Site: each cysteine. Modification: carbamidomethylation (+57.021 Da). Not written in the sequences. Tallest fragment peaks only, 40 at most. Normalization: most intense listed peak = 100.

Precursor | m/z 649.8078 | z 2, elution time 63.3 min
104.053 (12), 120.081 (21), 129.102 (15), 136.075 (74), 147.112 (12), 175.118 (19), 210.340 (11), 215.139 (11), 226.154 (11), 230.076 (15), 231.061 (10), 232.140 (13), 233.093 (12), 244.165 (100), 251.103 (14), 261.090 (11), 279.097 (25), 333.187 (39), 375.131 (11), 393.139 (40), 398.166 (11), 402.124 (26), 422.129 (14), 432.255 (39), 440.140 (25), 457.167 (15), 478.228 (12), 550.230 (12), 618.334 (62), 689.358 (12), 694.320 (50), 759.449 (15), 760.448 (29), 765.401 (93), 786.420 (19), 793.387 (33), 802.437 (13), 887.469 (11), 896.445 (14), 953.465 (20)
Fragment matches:
* 104.053 = immonium M
* 120.081 = immonium F
* 129.102 = y1-H2O+
* 136.075 = immonium Y
* 147.112 = y1+
* 226.154 = y2-H2O+
* 230.076 = DN internal
* 244.165 = y2+
* 251.103 = a2+
* 261.090 = b2-H2O+
* 279.097 = b2+
* 375.131 = b3-H2O+
* 393.139 = b3+
* 694.320 = y6+
* 793.387 = y7+
ID: YDNLVGMFDPK, 99%
PTMs: none | Bond coverage: 6 of 10 | Protein match: histidine--tRNA ligase (LOC116297587, A0A6P8IAI1) | Neutral mass: 1297.601 Da | Residues the ladder does not order: Y1-D2, G6-D9

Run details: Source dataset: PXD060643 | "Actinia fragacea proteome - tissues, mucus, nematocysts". Sample from Actinia fragacea. Experimental condition: material: nematocysts; extract: SDT buffer protein extract, trypsin digest. Protein cleavage by trypsin. Mass spectrometer used: Q Exactive HF.